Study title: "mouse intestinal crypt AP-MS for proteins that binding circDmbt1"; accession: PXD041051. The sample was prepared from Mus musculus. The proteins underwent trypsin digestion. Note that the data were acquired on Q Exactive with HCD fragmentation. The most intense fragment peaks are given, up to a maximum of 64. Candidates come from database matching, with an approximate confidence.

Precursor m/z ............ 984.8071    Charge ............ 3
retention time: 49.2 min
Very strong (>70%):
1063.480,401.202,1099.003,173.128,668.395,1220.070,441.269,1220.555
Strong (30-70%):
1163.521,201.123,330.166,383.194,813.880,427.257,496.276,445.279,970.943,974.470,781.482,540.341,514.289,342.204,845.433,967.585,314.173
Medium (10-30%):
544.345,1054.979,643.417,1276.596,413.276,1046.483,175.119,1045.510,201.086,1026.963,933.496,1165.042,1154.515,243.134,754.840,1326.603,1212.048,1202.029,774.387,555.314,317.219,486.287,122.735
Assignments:
| m/z | ion |
|---|---|
| 173.128 | a2+ |
| 175.119 | y1+ |
| 201.086 | int. EA |
| 201.123 | b2+ |
| 243.134 | int. IE |
| 314.173 | int. IEA |
| 330.166 | b3+ |
| 383.194 | b4-H2O+ |
| 401.202 | b4+ |
| 427.257 | int. IEAL |
| 496.276 | b5-H2O+ |
| 514.289 | b5+ |
| 754.840 | y13-NH3++ |
| 774.387 | y6+ |
| 813.880 | y14++ |
| 845.433 | y7+ |
| 970.943 | y17++ |
| 974.470 | y8+ |
| 1045.510 | y9+ |
| 1054.979 | y19-NH3++ |
| 1063.480 | y19++ |
| 1099.003 | y20++ |
| 1154.515 | y21-H2O++ |
| 1163.521 | y21++ |
| 1220.070 | y22++ |
| 1276.596 | y23++ |
| 1326.603 | y11+ |
Ranked matches:
1) SIEALLEAGQAQDTQASH(+57.02)AEANQQQTR - fair, 70%
Precursor neutral mass: 2951.399 Da